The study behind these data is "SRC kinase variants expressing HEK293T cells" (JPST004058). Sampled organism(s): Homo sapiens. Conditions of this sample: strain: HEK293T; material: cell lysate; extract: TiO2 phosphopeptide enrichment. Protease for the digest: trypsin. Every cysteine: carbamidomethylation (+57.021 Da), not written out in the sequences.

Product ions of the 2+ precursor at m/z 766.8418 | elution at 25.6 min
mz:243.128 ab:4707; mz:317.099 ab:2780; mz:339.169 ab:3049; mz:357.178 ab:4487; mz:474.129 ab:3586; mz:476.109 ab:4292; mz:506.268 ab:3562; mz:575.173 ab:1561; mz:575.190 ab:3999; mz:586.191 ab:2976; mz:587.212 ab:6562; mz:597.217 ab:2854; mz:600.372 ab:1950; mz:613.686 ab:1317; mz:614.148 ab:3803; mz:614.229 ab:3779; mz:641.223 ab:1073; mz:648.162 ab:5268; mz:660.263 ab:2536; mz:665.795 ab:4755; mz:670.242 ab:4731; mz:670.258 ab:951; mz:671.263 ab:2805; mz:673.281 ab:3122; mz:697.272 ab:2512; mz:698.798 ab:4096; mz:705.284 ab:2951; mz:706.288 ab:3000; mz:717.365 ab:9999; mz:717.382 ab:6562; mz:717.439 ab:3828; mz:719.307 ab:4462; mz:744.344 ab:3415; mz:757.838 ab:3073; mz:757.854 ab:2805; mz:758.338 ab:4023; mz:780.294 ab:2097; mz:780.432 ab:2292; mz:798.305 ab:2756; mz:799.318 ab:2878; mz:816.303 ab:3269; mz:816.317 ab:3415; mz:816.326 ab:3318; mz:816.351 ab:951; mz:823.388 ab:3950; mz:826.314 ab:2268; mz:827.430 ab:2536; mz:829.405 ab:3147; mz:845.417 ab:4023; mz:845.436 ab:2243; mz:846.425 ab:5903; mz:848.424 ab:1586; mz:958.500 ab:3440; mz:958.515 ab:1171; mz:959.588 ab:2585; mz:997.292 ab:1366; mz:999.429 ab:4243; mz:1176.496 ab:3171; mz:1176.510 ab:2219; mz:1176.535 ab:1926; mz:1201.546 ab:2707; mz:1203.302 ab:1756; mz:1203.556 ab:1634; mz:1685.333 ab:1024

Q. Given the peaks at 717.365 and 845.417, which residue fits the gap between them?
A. Spacing 128.052 -> glutamine (Q), residue mass 128.059.

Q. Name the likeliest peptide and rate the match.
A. TTEY[Phospho]LQPNPAYR, 99%

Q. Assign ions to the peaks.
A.
474.129	TEY[Phospho] internal
506.268	y4
575.173	b4
587.212	TEY[Phospho]L internal
665.795	y10++
670.242	b5-H2O
717.365	y6
757.838	parent-H2O++
758.338	parent-NH3++
798.305	b6-H2O
816.317	b6
845.417	y7
958.515	y8
1201.546	y9

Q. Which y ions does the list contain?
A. y4, y6, y7, y8, y9 and y10.

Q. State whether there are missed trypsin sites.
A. The peptide contains none.

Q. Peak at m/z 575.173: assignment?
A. m/z 575.173 is labelled b4, which refers to the first 4 residues (TTEY), charge 1+.

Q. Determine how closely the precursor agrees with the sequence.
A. The theoretical m/z is 766.8427, which gives an error of -1.2 ppm.